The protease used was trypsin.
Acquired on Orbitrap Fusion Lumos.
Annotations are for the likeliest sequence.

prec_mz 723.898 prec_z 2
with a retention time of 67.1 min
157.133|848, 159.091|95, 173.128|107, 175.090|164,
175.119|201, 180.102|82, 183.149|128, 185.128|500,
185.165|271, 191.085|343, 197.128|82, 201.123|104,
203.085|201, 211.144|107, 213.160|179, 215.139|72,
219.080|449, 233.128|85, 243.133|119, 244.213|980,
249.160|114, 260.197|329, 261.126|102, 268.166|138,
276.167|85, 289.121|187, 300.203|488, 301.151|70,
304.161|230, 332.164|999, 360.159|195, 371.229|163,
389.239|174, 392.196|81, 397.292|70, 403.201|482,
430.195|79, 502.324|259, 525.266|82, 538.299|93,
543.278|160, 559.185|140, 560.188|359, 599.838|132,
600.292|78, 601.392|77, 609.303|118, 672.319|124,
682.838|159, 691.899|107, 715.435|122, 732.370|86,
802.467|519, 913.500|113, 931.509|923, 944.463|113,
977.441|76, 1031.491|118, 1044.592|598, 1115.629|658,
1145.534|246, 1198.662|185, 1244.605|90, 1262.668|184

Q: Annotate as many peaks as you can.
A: a2 157.133 | b2 185.128 | int VL-CO 185.165 | int M[Oxidation]A-CO 191.085 | int VL 213.160 | int LE-CO 215.139 | int M[Oxidation]A 219.080 | int LE 243.133 | y2 260.197 | int IM[Oxidation] 261.126 | b3-CH4SO 268.166 | int SNV 301.151 | b3 332.164 | y3-H2O 371.229 | y3 389.239 | b4 403.201 | int ESNV 430.195 | y4 502.324 | y5 601.392 | parent-CH4SO^2 691.899 | y6 715.435 | y7 802.467 | y8-H2O 913.500 | y8 931.509 | y9 1044.592 | y10 1115.629 | y11-CH4SO 1198.662 | y11 1262.668

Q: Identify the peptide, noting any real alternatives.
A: AIM[Oxidation]ALESNVLEIK (99%)
Another precursor seems to contribute: MAVNSGYWSLYR (2+), giving y1 175.119 | b2 203.085 | y4 538.299 | y7 944.463 | y8 1031.491 | y9 1145.534 | y10 1244.605